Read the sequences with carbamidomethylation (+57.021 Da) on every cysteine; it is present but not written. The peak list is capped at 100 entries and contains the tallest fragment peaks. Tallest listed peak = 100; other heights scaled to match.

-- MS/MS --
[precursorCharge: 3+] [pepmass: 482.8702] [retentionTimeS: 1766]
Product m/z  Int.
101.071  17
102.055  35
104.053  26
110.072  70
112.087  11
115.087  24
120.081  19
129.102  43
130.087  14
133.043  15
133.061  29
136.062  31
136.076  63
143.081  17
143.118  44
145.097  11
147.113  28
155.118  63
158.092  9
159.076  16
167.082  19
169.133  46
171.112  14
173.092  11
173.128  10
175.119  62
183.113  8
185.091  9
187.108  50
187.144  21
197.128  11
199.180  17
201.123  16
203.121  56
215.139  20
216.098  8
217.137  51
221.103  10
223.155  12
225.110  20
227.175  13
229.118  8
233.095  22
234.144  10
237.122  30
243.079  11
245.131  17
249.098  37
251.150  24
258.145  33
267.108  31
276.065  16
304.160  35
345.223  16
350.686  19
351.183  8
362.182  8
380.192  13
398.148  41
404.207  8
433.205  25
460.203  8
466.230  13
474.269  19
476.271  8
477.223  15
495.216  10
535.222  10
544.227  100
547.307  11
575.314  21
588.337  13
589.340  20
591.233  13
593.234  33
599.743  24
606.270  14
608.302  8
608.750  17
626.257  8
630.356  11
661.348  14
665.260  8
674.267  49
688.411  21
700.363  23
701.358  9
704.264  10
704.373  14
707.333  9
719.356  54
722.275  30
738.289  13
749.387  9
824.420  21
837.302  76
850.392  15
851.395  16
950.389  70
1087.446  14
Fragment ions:
mz,ion
102.055,immonium E
104.053,immonium M
110.072,immonium H
112.087,immonium R-NH3
133.043,immonium C(cam)
158.092,y1-NH3
175.119,y1
203.121,a2
304.160,y2
362.182,int. EHL-H2O
380.192,int. EHL
398.148,int. MEH
433.205,y3
495.216,int. EHLD
535.222,y8-H2O^2+
544.227,y8^2+
593.234,y4
599.743,y9-H2O^2+
608.750,y9^2+
665.260,y10-H2O^2+
674.267,y10^2+
704.264,y5-H2O
722.275,y5
837.302,y6
950.389,y7
1087.446,y8
Proposed sequence: VMEHLDECEER - 99%
Chemical formula: C57H91N17O23S2
Calculated monoisotopic mass: 1445.5915 Da
Precursor error: -1.9 ppm
Cleavages seen: 10 of 10
From protein: Ankyrin repeat protein 1 (GL50803_00137703, A8B7V7)
Species: Giardia intestinalis
Neutral mass: 1445.589 Da
Order not fixed by the main ion series: none

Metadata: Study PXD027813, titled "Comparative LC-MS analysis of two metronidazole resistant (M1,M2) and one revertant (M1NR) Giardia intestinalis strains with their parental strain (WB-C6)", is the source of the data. In terms of species, the sample is from Giardia lamblia ATCC 50803. Sample conditions: material: trophozoite cells; medium: TYI-S-33; strain: WB-C6; genotype: parental, metronidazole sensitive. The protein sample was treated with trypsin for digestion. Acquisition details: instrument Q Exactive Plus, fragmentation HCD.